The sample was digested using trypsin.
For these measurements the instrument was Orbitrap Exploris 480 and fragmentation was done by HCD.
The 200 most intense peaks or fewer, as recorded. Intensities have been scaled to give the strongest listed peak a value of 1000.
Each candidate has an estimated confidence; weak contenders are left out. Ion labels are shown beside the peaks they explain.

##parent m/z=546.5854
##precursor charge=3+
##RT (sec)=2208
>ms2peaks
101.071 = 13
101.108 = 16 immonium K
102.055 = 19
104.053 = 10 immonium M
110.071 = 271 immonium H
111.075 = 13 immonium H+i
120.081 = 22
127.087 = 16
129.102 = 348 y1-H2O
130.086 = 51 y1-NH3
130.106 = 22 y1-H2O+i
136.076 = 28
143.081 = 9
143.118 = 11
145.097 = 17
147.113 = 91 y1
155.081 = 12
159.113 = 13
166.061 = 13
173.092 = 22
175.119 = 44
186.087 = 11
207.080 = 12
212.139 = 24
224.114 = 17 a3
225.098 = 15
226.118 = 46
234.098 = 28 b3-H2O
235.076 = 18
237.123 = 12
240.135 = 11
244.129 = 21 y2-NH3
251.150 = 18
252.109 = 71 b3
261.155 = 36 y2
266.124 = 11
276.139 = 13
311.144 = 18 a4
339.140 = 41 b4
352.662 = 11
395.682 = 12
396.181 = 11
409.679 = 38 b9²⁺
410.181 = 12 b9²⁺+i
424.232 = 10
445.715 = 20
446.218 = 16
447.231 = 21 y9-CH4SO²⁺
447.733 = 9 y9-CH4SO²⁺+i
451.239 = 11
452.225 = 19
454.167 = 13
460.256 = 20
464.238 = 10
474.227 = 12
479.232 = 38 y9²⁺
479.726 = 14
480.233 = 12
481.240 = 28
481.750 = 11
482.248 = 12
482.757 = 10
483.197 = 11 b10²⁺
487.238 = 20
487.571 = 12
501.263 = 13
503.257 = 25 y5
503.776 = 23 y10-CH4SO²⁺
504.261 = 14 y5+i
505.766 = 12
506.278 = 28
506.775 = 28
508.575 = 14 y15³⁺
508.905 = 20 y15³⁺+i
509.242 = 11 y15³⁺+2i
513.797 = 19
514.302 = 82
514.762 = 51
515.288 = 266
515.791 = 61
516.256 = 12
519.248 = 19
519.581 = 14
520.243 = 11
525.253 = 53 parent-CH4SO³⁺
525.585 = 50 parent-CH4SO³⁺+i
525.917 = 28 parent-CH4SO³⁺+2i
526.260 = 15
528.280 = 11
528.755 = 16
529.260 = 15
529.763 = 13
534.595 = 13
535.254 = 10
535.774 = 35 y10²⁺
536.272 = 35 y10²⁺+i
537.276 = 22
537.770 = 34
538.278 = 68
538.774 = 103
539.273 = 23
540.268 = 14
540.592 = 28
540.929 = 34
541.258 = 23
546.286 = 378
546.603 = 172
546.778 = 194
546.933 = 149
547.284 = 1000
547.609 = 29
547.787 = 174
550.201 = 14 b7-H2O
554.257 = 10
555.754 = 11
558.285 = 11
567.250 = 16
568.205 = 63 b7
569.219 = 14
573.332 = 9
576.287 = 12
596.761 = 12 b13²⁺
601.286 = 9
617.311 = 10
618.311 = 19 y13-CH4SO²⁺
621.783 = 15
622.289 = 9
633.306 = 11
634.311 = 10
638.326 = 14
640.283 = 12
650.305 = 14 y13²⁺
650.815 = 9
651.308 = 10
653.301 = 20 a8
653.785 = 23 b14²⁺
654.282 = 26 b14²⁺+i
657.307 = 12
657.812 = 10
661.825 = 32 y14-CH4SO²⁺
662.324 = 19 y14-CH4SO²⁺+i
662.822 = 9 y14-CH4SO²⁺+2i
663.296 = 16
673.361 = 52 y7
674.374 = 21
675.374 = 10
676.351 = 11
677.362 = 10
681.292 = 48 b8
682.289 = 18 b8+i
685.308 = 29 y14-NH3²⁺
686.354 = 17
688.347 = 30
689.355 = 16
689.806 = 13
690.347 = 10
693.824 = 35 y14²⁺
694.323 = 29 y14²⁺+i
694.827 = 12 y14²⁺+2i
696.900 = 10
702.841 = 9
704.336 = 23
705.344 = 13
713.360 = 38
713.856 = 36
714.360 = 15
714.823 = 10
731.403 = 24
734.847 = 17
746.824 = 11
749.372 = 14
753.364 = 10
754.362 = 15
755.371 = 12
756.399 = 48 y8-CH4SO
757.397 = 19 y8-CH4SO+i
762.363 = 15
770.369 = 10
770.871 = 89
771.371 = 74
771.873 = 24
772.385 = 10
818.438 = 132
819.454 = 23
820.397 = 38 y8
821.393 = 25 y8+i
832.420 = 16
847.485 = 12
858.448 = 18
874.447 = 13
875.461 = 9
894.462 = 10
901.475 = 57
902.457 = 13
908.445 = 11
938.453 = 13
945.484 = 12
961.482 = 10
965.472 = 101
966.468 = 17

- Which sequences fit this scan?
  GGHSGGDIHM(ox)GLGNANK (99%)
Likely interfering peptide: KM(ox)SGTIGVER/2 at m/z 547.29, with 175.12 (y1), 276.14 (b2), 573.33 (y5), 731.40 (y7), 818.44 (y8), 965.47 (y9)